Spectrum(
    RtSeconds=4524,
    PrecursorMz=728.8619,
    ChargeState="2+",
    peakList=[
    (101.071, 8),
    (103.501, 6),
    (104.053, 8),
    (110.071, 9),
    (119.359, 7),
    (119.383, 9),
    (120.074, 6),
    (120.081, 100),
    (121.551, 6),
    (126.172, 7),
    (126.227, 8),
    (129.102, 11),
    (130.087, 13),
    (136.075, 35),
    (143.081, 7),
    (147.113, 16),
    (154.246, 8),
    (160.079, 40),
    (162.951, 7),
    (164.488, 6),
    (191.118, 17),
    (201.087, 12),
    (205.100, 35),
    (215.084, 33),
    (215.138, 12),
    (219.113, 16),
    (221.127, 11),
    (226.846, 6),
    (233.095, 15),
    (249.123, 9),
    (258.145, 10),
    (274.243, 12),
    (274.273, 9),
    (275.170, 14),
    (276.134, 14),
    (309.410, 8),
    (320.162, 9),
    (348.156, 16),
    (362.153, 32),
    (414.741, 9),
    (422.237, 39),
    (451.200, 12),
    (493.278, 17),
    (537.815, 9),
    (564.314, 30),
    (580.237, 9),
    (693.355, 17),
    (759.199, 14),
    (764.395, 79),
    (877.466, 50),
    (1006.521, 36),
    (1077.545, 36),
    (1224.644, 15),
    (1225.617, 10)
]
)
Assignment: MTFAEIAEAAFQK, 99%
Calculated mass: 1455.7068 Da | Precursor error: +1.7 ppm | Share of listed intensity explained: 75% | Source protein: Proton-coupled amino acid transporter-like protein pathetic (path, Q9VT04) | Protein positions: 125-137 | Measured neutral mass: 1455.709 Da
Fragment assignments: 101.071 imm. Q, 104.053 imm. M, 120.081 imm. F, 129.102 y1-H2O, 130.087 y1-NH3, 143.081 int(AA), 147.113 y1, 191.118 int(FA-CO), 201.087 int(AE), 205.100 a2, 215.084 b2-H2O, 219.113 int(FA), 221.127 int(TF-CO), 233.095 b2, 249.123 int(TF), 258.145 y2-NH3, 275.170 y2, 276.134 int(FQ), 320.162 int(TFA), 348.156 int(FAE), 362.153 b3-H2O, 422.237 y3, 451.200 b4, 493.278 y4, 564.314 y5, 580.237 b5, 693.355 y6, 764.395 y7, 877.466 y8, 1006.521 y9, 1077.545 y10, 1224.644 y11

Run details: The analysed material came from Drosophila melanogaster. Sample conditions: material: flight muscle. Proteolytic enzyme: trypsin. Instrument = Q Exactive HF; fragmentation = HCD.